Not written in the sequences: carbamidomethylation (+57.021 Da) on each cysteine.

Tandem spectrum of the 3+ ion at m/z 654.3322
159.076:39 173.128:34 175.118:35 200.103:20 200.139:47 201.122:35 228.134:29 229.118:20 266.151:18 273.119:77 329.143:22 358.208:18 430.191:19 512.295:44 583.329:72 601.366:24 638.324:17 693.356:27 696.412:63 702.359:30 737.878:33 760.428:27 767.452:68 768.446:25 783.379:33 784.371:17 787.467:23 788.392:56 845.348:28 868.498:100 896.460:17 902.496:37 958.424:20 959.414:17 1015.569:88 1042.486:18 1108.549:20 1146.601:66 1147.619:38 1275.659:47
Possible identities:
#1 SANLTAQEMFTALASHIR | high
Intensity explained: 68%; Observed mass: 1959.975 Da
What each peak is: 868.498 is y8; 1015.569 is y9; 273.119 is b3; 583.329 is y5; 767.452 is y7; 1146.601 is y10; 696.412 is y6; 788.392 is y14(2+); 200.139 is int(NL-CO); 1275.659 is y11; 512.295 is y4; 159.076 is b2; 175.118 is y1; 737.878 is y13(2+); 702.359 is y12(2+); 228.134 is int(NL); 693.356 is y12-H2O(2+); 329.143 is int(AQE); 200.103 is int(AQ); 430.191 is int(TAQE); 638.324 is y11(2+)

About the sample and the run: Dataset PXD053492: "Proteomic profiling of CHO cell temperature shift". This sample is of Cricetulus griseus origin. Sample details: strain: CHO-K1 (monoclonal antibody producing); material: cells; medium: SFM-II; treatment: 37 °C (no shift). Protein cleavage by trypsin. MS/MS on Orbitrap Eclipse, fragmentation by HCD.